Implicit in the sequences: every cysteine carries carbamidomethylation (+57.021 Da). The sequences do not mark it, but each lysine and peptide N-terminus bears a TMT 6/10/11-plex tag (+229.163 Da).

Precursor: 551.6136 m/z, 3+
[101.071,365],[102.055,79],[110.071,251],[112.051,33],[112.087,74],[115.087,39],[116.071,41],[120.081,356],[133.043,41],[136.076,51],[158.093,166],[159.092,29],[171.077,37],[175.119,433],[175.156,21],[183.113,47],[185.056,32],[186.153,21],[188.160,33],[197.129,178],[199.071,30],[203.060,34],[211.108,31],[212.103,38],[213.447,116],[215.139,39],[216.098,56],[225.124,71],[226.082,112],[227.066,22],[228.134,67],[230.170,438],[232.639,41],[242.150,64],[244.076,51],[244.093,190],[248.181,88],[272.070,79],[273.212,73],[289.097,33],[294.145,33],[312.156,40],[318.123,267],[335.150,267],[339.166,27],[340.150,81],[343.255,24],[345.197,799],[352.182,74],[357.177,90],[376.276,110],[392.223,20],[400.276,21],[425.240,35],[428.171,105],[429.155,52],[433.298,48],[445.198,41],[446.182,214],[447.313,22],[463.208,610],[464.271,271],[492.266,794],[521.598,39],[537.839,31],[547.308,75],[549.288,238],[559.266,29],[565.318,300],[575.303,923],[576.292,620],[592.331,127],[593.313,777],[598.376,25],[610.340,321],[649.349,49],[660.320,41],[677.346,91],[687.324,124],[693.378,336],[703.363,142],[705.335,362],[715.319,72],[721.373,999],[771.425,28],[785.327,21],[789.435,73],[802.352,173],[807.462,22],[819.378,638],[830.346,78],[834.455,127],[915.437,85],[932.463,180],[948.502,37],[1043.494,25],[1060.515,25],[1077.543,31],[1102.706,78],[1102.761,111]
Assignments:
* 175.119 = y1
* 335.150 = y2
* 463.208 = y3
* 576.292 = y4
* 705.335 = y5
* 819.378 = y6
* 932.463 = y7
* 1060.515 = y8
* 345.197 = b1
* 492.266 = b2
* 593.313 = b3
* 721.373 = b4
* 834.455 = b5
* 948.502 = b6
* 1077.543 = b7
* 158.093 = y1-NH3
* 318.123 = y2-NH3
* 445.198 = y3-H2O
* 446.182 = y3-NH3
* 559.266 = y4-NH3
* 687.324 = y5-H2O
* 802.352 = y6-NH3
* 915.437 = y7-NH3
* 1043.494 = y8-NH3
* 575.303 = b3-H2O
* 703.363 = b4-H2O
* 464.271 = a2
* 565.318 = a3
* 693.378 = a4
* 216.098 = int. NE-CO
* 226.082 = int. NE-H2O
* 228.134 = int. LN
* 242.150 = int. QL
* 244.093 = int. NE
* 289.097 = int. QC
* 339.166 = int. LNE-H2O
* 357.177 = int. LNE
* 101.071 = Q immonium
* 102.055 = E immonium
* 112.087 = R-NH3 immonium
* 120.081 = F immonium
* 133.043 = C(cam) immonium
* 230.170 = whole tag
Peptide matches:
* DFTQLNELQCR: firm, 99%
Modifications: only the fixed ones
Formula: C67[13C]4H114N19[15N]O23S
Theoretical neutral mass: 1651.8191 Da
Mass error: -0.1 ppm
Bonds covered: 10 of 10
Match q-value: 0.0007
From protein: Glutathione peroxidase 2 (GPX2, P18283)
Species: Homo sapiens

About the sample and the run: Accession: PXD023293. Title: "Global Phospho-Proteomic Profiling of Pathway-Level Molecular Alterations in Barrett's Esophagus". The sample analysed here came from Homo sapiens. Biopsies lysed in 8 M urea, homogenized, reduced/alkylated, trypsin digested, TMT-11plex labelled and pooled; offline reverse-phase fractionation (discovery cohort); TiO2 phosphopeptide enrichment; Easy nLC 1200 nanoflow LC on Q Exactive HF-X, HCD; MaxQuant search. The sample: material: esophageal biopsy; multiplexed: Barrett's esophagus, paired adjacent normal and non-Barrett's control biopsies. Digest: trypsin. Which instrument? Q Exactive HF-X. Multiply charged fragments may be listed at their singly charged m/z, since the data were charge-deconvoluted.